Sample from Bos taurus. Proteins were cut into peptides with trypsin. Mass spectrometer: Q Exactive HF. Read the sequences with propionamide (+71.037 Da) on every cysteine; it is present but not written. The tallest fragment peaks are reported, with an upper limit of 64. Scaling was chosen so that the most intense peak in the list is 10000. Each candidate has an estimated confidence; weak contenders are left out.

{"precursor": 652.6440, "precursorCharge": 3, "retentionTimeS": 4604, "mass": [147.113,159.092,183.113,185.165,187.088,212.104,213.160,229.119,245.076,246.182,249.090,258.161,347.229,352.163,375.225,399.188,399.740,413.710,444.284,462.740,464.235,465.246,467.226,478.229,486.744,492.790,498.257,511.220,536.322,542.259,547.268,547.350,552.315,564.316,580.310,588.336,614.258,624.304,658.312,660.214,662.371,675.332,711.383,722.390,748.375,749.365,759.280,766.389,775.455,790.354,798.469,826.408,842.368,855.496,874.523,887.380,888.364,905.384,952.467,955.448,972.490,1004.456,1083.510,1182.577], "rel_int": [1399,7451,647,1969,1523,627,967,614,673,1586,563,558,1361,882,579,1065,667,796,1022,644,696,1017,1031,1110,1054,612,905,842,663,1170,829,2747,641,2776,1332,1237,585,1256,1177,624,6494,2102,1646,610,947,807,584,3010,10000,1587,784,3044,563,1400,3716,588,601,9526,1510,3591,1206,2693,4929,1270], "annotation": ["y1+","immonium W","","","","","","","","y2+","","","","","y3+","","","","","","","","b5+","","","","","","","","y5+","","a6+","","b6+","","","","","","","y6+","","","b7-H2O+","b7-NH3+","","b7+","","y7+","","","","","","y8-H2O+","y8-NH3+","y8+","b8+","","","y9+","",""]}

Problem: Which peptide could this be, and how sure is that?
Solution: SPNPALWWVN[+0.9840]DQGDEVK
Certainty: 99%
Runners-up: n/a